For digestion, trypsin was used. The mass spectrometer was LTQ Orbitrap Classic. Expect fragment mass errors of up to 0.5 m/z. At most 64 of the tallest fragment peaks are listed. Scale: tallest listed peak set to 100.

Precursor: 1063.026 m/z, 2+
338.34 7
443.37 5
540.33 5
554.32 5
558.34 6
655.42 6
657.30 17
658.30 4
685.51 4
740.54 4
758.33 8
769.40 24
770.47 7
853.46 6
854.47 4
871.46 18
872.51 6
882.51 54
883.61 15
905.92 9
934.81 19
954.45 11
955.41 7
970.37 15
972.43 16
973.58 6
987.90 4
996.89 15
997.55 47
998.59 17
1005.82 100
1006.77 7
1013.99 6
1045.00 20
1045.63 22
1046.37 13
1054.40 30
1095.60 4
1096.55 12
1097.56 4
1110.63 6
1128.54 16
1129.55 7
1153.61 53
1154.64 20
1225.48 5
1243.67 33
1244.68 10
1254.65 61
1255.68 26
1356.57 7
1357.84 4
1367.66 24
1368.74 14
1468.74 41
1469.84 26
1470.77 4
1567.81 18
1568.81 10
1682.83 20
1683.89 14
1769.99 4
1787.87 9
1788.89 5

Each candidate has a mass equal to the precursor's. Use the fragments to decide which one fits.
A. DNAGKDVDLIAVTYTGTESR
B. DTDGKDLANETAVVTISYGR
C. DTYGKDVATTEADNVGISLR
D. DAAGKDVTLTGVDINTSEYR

Answer: D

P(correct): 0.99
Fragment ions:
y2+: 338.34
b5+: 443.37
b6-H2O+: 540.33
y4+: 554.32
b6+: 558.34
y5+: 655.42
b7+: 657.30
b7+ isotope: 658.30
b8+: 758.33
y6+: 769.40
y6+ isotope: 770.47
b9-H2O+: 853.46
b9+: 871.46
b9+ isotope: 872.51
y7+: 882.51
y7+ isotope: 883.61
y16++: 905.92
y17++: 934.81
b10-H2O+: 954.45
y18++: 970.37
b10+: 972.43
b10+ isotope: 973.58
y8+: 997.55
y8+ isotope: 998.59
y19++: 1005.82
y9+: 1096.55
y9+ isotope: 1097.56
b12-H2O+: 1110.63
b12+: 1128.54
b12+ isotope: 1129.55
y10+: 1153.61
y10+ isotope: 1154.64
b13-H2O+: 1225.48
b13+: 1243.67
b13+ isotope: 1244.68
y11+: 1254.65
y11+ isotope: 1255.68
b14+: 1356.57
y12+: 1367.66
y12+ isotope: 1368.74
y13+: 1468.74
y13+ isotope: 1469.84
b15+: 1470.77
y14+: 1567.81
y14+ isotope: 1568.81
y15+: 1682.83
y15+ isotope: 1683.89
b18-H2O+: 1769.99
b18+: 1787.87
b18+ isotope: 1788.89